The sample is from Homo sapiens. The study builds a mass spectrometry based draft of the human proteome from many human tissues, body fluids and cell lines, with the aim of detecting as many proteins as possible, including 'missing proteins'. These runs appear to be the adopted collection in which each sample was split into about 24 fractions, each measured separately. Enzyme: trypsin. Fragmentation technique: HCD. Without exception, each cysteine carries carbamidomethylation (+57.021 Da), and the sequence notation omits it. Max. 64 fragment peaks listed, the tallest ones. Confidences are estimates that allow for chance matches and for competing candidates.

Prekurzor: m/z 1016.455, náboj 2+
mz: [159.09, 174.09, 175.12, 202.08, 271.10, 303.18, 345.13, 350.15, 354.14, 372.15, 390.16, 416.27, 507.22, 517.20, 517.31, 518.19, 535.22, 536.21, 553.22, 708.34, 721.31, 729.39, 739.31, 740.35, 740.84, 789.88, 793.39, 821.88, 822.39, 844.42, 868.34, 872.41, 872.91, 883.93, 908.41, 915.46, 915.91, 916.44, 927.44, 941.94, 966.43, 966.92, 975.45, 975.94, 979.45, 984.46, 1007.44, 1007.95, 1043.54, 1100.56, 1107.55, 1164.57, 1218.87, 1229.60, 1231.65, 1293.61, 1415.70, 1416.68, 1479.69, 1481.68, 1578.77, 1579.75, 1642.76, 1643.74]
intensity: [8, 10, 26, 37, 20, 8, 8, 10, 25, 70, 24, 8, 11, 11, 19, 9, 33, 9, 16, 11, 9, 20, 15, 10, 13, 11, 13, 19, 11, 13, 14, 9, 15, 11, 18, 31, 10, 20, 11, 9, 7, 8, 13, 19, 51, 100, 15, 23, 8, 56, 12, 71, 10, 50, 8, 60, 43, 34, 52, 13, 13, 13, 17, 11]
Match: NSSTYWEGKADM[Oxidation]ETLQR
Probability correct: 99%
Modifications: oxidation on M12 | Formula: C85H130N24O32S | Calculated mass: 2030.9004 Da | Explained intensity: 75% | Protein: Threonine--tRNA ligase 1, cytoplasmic (TARS1, P26639) | Protein positions: 280-296 | Observed mass: 2030.895 Da | Residues the ladder does not order: N1-S2, M12-E13, T14-L15
Annotation: 159.09 imm W; 174.09 a2; 175.12 y1; 202.08 b2; 271.10 b3-H2O; 303.18 y2; 350.15 int YW; 372.15 b4-H2O; 390.16 b4; 517.31 y4; 535.22 b5-H2O; 536.21 b5-NH3; 553.22 b5; 729.39 y6-CH4SO; 739.31 b6; 740.35 y12++; 789.88 y13-CH4SO++; 793.39 y6; 821.88 y13++; 868.34 b7; 872.41 y14++; 872.91 y14++ M+1; 908.41 y7; 915.46 y8-CH4SO; 915.91 y15++; 979.45 y8; 984.46 precursor-CH4SO++; 1007.95 precursor-NH3++; 1043.54 y9-CH4SO; 1100.56 y10-CH4SO; 1107.55 y9; 1164.57 y10; 1229.60 y11-CH4SO; 1293.61 y11; 1415.70 y12-CH4SO; 1479.69 y12; 1642.76 y13